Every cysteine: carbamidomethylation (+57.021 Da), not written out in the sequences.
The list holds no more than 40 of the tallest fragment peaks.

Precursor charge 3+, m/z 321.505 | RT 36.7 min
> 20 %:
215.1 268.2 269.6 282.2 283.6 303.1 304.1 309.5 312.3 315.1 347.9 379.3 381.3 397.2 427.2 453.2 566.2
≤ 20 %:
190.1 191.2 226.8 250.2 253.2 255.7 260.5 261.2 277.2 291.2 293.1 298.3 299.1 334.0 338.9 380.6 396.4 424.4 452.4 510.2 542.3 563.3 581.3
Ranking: {"DHEALEIK[Label:13C(6)15N(2)]": 0.99}
PTMs: a heavy SILAC label on K8
Formula: C35[13C]6H67N9[15N]2O15
Theoretical neutral mass: 961.4960 Da
Protein: Large ribosomal subunit protein uL10 (rplJ, A6QEJ1)
Residues whose order the peaks leave open: I7-K8
Peak identities: 253.2 [b(2)], 255.7 [y(4)²⁺], 268.2 [y(2)], 283.6 [b(5)²⁺], 291.2 [y(5)²⁺], 347.9 [b(6)²⁺], 397.2 [y(3)], 424.4 [y(7)²⁺], 453.2 [b(4)], 566.2 [b(5)], 581.3 [y(5)]

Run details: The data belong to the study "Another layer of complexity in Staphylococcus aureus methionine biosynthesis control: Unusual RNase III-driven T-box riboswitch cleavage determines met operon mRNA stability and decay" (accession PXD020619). The sample analysed here came from Staphylococcus aureus subsp. aureus str. Newman. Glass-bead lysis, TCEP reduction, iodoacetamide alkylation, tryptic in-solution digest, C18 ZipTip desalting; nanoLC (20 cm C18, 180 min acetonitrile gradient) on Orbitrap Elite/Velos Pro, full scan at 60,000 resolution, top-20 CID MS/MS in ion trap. Protease: trypsin. The spectra were recorded with CID fragmentation. Fragment masses are of low resolution, good to about 0.5 m/z.